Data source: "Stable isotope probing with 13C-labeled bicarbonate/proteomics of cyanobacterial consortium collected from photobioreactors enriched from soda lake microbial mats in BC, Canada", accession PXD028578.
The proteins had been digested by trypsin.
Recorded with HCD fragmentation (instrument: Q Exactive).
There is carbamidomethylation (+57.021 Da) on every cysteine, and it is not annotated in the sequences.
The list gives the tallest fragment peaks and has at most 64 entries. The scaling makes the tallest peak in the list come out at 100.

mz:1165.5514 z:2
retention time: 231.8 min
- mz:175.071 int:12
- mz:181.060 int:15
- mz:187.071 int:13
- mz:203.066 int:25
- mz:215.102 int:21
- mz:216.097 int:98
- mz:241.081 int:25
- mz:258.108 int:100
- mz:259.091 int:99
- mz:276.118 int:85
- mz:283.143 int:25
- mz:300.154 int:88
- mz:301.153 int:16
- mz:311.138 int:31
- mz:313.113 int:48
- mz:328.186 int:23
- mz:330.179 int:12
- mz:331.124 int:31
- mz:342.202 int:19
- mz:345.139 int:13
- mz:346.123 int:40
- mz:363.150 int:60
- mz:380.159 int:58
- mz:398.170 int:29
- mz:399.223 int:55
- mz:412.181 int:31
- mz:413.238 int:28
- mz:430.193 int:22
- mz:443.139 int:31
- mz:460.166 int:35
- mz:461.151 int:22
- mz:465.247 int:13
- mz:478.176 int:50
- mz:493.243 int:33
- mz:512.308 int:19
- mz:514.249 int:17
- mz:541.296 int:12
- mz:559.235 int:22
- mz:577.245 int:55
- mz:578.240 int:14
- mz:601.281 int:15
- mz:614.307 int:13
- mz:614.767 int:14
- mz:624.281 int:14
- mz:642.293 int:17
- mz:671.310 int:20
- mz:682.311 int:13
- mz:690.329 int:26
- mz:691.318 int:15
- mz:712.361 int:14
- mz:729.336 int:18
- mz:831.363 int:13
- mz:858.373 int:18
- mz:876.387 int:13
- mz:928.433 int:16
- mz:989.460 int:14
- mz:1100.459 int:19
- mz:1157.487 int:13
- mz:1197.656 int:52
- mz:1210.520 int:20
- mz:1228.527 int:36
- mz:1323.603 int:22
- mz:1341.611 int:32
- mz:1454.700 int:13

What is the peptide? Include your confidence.
YFSIMSEGGQGALIDALVDSQE - 99%

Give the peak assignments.
258.108 → y2-18
259.091 → y2-17
216.097 → internal SQ
300.154 → internal IDA
276.118 → y2
363.150 → y3
380.159 → b3-18
399.223 → internal DALV
577.245 → y5
478.176 → y4
313.113 → internal DSQ-18
346.123 → y3-17
1228.527 → b12
460.166 → y4-18
493.243 → b4-18
1341.611 → b13
331.124 → internal DSQ
311.138 → b2
398.170 → b3
413.238 → internal ALID
690.329 → y6
203.066 → internal DS
283.143 → a2
328.186 → internal LVD
559.235 → y5-18
461.151 → y4-17
430.193 → internal VDSQ
1323.603 → b13-18
215.102 → internal VD
1210.520 → b12-18
1100.459 → b10
342.202 → internal LID
858.373 → b7
642.293 → b5
624.281 → b5-18
876.387 → y8
1454.700 → b14
345.139 → y3-18
187.071 → internal EG
1157.487 → b11
175.071 → internal DS-28

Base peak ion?
The ion y2-18 gives the peak at m/z 258.108; it corresponds to the last 2 residues (QE), charge 1+ after loss of water.